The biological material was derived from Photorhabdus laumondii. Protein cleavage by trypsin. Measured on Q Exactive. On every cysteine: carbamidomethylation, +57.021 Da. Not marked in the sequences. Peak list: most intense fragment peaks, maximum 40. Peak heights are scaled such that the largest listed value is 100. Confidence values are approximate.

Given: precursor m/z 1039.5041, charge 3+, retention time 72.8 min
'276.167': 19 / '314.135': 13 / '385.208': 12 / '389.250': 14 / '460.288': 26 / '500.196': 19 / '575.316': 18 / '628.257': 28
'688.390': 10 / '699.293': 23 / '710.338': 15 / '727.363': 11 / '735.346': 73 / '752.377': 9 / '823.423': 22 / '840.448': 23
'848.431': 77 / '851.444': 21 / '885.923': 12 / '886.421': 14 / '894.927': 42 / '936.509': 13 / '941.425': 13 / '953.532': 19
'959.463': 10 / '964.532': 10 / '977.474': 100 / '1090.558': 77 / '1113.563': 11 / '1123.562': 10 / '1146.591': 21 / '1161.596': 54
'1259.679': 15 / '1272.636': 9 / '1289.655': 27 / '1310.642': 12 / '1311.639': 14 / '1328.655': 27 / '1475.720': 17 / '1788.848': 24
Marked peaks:
276.17 → y2
314.14 → internal-PDT
385.21 → b4
389.25 → y3
460.29 → y4
500.20 → internal-PDTGE
575.32 → y5
628.26 → internal-PDTGEQ
710.34 → b7-17
727.36 → b7
735.35 → y6
823.42 → b8-17
840.45 → b8
848.43 → y7
885.92 → y16-18^2
886.42 → y16-17^2
894.93 → y16^2
936.51 → b9-17
953.53 → b9
959.46 → y8-18
977.47 → y8
1090.56 → y9
1113.56 → b10
1161.60 → y10
1272.64 → y11-17
1289.66 → y11
1310.64 → b12-18
1311.64 → b12-17
1328.66 → b12
1475.72 → y13
1788.85 → y16
Call: LGVDIDNLLCSQPDTGEQALEICDALTR
Chance of being right: 99%
Molecular formula: C129H214N36O49S2 | Matched intensity: 87% | Bonds covered: 17 of 27 | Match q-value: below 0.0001 | Protein: Protein RecA (recA, Q7N7A6) | Protein positions: 108-135 | Organism: Photorhabdus laumondii | Neutral mass: 3115.490 Da | Order not fixed by the main ion series: L1-D4, I5-N7, S11-Q12, P13-T15, G16-E17, T27-R28